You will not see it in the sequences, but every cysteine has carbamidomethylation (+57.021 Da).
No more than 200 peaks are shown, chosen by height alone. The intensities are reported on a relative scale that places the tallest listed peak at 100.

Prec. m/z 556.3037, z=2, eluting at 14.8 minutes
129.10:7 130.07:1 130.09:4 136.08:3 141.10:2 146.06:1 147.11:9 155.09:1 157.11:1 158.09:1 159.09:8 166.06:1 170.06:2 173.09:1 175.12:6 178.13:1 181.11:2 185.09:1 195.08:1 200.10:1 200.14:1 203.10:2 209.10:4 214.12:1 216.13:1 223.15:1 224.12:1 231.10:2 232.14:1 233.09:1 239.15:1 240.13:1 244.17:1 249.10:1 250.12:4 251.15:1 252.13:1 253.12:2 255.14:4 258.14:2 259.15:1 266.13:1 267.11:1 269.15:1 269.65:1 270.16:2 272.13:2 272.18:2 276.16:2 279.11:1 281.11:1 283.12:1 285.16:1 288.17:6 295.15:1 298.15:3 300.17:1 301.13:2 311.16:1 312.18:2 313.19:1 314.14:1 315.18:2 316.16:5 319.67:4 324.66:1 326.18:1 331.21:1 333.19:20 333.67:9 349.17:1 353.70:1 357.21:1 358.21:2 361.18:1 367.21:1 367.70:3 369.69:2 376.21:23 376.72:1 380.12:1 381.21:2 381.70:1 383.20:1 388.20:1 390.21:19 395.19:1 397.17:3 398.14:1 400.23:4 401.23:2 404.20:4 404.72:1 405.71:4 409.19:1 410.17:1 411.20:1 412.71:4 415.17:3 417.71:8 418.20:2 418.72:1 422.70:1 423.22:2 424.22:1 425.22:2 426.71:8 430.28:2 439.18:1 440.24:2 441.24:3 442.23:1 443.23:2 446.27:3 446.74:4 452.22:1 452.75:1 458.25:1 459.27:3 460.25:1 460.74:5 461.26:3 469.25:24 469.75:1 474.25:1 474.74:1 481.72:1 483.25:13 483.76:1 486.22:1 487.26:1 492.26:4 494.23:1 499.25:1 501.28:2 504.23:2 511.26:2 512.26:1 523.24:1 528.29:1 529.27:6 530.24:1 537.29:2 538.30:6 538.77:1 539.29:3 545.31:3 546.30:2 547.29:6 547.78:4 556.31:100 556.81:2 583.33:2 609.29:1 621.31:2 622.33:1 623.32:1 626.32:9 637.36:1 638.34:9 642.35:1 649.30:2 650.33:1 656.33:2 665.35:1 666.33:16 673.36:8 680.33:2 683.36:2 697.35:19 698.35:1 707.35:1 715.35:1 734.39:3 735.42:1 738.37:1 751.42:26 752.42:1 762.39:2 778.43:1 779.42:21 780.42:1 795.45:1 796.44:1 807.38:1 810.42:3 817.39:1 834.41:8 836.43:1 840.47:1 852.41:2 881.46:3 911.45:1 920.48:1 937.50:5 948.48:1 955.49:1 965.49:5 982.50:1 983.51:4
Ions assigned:
  147.11 y1+
  333.19 y2+
  446.27 y3+
  583.33 y4+
  840.47 y6+
  955.49 y7+
  272.13 b2+
  400.23 b3+
  529.27 b4+
  666.33 b5+
  333.67 b5++
  779.42 b6+
  390.21 b6++
  965.49 b7+
  483.25 b7++
  129.10 y1-H2O+
  130.09 y1-NH3+
  315.18 y2-H2O+
  316.16 y2-NH3+
  937.50 y7-H2O+
  383.20 b3-NH3+
  511.26 b4-H2O+
  649.30 b5-NH3+
  324.66 b5-H2O++
  762.39 b6-NH3+
  381.21 b6-H2O++
  381.70 b6-NH3++
  474.25 b7-H2O++
  474.74 b7-NH3++
  501.28 a4+
  638.34 a5+
  751.42 a6+
  556.31 precursor++
  159.09 Imm-W
  401.23 b3+ isotope
  483.76 b7++ isotope
  512.26 b4-H2O+ isotope
  556.81 precursor++ isotope
  752.42 a6+ isotope
  780.42 b6+ isotope
Suggested sequence: RDKEHLWK
Confidence: 0.99
Elemental formula: C50H78N16O13
Calculated mass: 1110.5934 Da
Precursor mass error: -0.5 ppm
Intensity explained: 47%
Bonds covered: 7 of 7
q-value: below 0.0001
Measured neutral mass: 1110.593 Da
Order taken from the database: none

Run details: The biological source of the sample is Mus musculus. Sample conditions: material: liver; extract: carbamyl-lysine peptide immunoenrichment. Enzymatic digestion was performed using trypsin. How were the spectra acquired? On Orbitrap Fusion Lumos, using HCD.